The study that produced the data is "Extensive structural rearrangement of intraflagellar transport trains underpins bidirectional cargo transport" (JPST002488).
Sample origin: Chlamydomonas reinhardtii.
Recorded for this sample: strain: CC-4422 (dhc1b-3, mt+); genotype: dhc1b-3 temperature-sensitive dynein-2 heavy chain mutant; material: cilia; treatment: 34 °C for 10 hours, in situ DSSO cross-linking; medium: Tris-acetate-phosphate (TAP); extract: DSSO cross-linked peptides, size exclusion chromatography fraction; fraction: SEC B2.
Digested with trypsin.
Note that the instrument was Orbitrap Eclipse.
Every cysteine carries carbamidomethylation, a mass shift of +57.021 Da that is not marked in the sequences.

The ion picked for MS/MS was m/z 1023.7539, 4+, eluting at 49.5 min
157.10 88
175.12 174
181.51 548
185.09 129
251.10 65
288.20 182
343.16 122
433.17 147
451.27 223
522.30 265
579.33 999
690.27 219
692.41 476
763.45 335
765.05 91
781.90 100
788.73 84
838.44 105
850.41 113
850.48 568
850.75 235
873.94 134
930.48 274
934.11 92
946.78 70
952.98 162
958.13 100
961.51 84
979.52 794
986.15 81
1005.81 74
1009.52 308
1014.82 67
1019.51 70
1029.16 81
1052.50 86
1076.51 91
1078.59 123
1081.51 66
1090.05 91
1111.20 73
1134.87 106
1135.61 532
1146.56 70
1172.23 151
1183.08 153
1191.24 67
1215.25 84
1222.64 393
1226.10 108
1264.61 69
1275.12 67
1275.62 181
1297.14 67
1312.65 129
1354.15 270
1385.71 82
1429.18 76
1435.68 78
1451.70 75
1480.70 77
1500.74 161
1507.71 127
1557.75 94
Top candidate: ASPSPQTVAVAGRHESSLELPGYDAADYSGVESALGAYLR (90%)
Modified residues: none | Mass error: -0.2 ppm | Explained intensity: 58% | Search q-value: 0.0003 | From protein: Uncharacterized protein (CHLRE_11g479550v5, A0A2K3D8K9)
Interpreted peaks:
175.12,y1
288.20,y2
451.27,y3
522.30,y4
579.33,y5
692.41,y6
763.45,y7
850.48,y8
979.52,y9
1078.59,y10
1135.61,y11
1385.71,y13
1500.74,y14
343.16,b4
1222.64,b13
952.98,b19^2
1354.15,b27^2
1435.68,b28^2
1507.71,b30^2
1081.51,b32^3
961.51,y9-H2O
157.10,internal GV
185.09,internal SP
251.10,internal YS
433.17,internal PGYD